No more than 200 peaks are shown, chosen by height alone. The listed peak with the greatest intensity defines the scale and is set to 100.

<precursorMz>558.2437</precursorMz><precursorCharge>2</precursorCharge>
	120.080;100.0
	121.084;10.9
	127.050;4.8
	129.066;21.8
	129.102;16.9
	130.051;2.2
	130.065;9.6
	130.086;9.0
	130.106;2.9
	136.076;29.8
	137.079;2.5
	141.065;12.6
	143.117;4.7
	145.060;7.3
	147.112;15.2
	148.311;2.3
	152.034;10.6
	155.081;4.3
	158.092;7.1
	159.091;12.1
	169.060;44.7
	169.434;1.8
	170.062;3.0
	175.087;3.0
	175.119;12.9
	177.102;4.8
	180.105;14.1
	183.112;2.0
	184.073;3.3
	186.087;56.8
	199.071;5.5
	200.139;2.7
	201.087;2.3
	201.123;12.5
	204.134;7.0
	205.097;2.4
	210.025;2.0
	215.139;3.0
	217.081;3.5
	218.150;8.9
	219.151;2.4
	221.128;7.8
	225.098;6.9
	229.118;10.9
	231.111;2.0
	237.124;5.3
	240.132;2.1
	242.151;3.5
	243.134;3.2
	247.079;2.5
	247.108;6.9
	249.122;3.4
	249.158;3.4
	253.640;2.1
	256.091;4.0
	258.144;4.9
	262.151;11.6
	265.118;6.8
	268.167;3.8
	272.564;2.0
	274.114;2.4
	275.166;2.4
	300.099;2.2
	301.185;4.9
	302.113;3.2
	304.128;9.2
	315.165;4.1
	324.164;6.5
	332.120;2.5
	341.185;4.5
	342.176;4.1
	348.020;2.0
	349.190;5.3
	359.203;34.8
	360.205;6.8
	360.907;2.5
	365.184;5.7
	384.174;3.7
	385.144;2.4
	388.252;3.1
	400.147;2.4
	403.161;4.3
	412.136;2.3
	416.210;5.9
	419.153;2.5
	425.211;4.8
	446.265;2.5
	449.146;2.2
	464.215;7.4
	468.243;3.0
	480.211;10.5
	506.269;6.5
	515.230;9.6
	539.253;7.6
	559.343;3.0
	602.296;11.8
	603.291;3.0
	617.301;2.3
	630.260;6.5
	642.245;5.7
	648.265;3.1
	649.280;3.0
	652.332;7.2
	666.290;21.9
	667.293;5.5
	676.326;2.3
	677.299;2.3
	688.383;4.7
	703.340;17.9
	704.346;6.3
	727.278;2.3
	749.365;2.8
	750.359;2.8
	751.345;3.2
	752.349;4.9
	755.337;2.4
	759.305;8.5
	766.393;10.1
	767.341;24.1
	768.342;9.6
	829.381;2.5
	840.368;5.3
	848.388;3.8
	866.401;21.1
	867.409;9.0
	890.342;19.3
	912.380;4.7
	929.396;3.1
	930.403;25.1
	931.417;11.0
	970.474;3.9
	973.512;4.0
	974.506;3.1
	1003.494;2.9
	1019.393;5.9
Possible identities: {"GQYTWDM[Oxidation]AK": "75%", "GQYTW[Oxidation]DMAK": "25%"}
Peak labels, assuming the first: b(2)+ = 186.087 | b(2)-NH3+ = 169.060 | imm(Y) = 136.076 | y(7)+ = 930.403 | y(6)+ = 767.341 | y(5)+ = 666.290 | y(7)-CH4SO+ = 866.401 | y(6)-CH4SO+ = 703.340 | y(1)-H2O+ = 129.102 | y(1)+ = 147.112 | y(2)-NH3+ = 201.123 | imm(W) = 159.091 | y(5)-CH4SO+ = 602.296 | y(4)+ = 480.211 | y(6)+ 13C = 768.342 | y(1)-NH3+ = 130.086 | y(7)-CH4SO+ 13C = 867.409 | y(2)+ = 218.150 | a(2)+ = 158.092 | y(6)-CH4SO+ 13C = 704.346 | y(4)-CH4SO+ = 416.210 | y(3)+ = 365.184 | y(5)+ 13C = 667.293 | y(3)-CH4SO+ = 301.185 | y(7)-H2O+ = 912.380 | int TWD = 403.161 | y(6)++ = 384.174 | b(2)-NH3+ 13C = 170.062 | y(2)-H2O+ = 200.139 | b(3)-NH3+ = 332.120 | imm(Y) 13C = 137.079 | y(2)+ 13C = 219.151 | int WDM[Oxidation] = 449.146

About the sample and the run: The origin of the sample is Homo sapiens. Sample conditions: material: L-PRF conditioned medium; extract: conditioned medium, 3 kDa ultrafiltration. The digestion used trypsin. Data were collected with HCD fragmentation on LTQ Orbitrap Elite.